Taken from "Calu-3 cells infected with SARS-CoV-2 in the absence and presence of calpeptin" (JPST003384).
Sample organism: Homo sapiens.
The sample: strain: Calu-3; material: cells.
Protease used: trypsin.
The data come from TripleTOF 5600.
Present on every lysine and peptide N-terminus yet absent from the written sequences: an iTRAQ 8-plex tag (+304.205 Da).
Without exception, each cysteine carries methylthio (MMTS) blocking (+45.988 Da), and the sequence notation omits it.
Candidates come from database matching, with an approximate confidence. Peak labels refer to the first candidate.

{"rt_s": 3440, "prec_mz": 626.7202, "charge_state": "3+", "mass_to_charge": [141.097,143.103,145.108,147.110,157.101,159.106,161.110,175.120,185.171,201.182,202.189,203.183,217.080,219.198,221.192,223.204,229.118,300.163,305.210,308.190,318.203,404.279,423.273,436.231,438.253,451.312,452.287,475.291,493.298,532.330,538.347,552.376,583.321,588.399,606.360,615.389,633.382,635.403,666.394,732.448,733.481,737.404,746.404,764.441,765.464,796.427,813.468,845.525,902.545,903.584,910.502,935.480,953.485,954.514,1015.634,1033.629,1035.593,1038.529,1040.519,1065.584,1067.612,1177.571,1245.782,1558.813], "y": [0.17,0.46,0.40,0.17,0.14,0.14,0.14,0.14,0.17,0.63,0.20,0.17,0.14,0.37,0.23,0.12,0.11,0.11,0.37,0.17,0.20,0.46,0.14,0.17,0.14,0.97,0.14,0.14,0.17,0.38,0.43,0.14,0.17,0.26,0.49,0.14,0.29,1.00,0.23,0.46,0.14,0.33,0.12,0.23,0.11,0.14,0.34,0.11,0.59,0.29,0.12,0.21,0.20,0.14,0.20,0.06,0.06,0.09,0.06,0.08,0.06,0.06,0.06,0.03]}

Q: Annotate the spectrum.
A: 451.312 y1 +K, 538.347 y2 +S, 635.403 y3 +P, 318.203 y3++, 764.441 y4 +E, 1033.629 y7 +GLV, 1245.782 y9 +VL, 404.279 b1 +V, 532.330 b2 +Q, 633.382 b3 +T, 732.448 b4 +V, 845.525 b5 +L, 902.545 b6 +G, 1015.634 b7 +L, 305.210 whole tag

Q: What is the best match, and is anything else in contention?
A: VQTVLGLVEPSK (0.99)